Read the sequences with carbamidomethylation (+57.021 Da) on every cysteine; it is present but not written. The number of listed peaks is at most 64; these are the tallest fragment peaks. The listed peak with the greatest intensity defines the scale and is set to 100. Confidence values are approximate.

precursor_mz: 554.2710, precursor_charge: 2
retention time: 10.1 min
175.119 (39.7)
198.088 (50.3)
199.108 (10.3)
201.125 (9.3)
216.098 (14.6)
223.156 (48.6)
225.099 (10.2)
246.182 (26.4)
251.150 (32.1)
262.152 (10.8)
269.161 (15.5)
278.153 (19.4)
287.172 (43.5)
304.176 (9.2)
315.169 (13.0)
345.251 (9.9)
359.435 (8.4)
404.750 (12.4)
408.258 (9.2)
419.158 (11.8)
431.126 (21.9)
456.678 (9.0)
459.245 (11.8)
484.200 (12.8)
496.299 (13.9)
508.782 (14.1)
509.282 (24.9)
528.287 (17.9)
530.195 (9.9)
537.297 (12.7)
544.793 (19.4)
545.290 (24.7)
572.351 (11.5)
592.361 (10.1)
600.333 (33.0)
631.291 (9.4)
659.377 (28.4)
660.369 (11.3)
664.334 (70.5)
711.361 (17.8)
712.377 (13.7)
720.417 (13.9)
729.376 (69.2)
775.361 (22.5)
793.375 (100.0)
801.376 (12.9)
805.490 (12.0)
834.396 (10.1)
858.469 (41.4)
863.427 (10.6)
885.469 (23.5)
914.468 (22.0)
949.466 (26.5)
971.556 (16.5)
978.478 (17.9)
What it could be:
#1 ASGVEGM[+15.9949]DVVK	0.99
Elemental formula: C45H78N12O18S
Calculated monoisotopic mass: 1106.5278 Da
Bond coverage: 6 of 10
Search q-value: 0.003
Source protein: hexokinase (HK1, A0A8U0NI37)
Neutral mass: 1106.527 Da
Order taken from the database: A1-S2, G6-D8, V10-K11
Annotation:
793.375,y7+
664.334,y6+
729.376,y7-CH4SO+
198.088,b3-H2O+
287.172,a4+
600.333,y6-CH4SO+
949.466,y9+
246.182,y2+
885.469,y9-CH4SO+
775.361,y7-H2O+
216.098,b3+
315.169,b4+
419.158,internal GM[+15.9949]DV
345.251,y3+

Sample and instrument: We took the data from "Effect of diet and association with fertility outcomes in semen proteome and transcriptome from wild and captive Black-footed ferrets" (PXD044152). The sample derives from Mustela nigripes. Proteolytic enzyme: trypsin.